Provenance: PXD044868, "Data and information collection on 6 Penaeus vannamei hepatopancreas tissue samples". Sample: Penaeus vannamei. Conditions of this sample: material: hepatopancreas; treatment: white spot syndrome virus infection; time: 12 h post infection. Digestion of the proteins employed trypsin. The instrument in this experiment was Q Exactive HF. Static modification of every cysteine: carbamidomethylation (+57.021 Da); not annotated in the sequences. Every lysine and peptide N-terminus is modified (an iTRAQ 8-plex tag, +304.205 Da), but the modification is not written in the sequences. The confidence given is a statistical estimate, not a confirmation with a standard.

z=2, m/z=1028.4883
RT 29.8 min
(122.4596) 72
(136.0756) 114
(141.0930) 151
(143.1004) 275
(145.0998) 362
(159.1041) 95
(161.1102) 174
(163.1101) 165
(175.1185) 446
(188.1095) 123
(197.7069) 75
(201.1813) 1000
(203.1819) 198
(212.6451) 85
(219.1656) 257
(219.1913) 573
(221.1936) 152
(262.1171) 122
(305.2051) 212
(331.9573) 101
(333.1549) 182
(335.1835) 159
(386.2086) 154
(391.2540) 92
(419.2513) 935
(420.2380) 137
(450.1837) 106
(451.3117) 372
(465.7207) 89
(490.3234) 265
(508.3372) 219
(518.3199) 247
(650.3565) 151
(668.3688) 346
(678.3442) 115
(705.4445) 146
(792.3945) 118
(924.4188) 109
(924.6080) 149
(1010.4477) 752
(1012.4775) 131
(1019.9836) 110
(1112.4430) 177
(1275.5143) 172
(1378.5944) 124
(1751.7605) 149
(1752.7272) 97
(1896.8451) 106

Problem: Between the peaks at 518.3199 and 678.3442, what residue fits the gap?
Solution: Observed difference: 160.0243. Matching residue: cysteine (C) with carbamidomethylation. Residue mass: 160.0306.

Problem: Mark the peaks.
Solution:
- y1 +K, 451.3117
- y2 +G, 508.3372
- y3 +C, 668.3688
- y8, 1378.5944
- b1 +N, 419.2513
- b2 +V, 518.3199
- b3 +C, 678.3442
- b4 +N, 792.3945
- b6 +CC, 1112.4430
- b7 +Y, 1275.5143
- a1, 391.2540
- a2, 490.3234
- a3, 650.3565
- parent-NH3++, 1019.9836
- immonium Y, 136.0756

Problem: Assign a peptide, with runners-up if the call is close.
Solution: {"NVCNCCYICGK": "high, 99%"}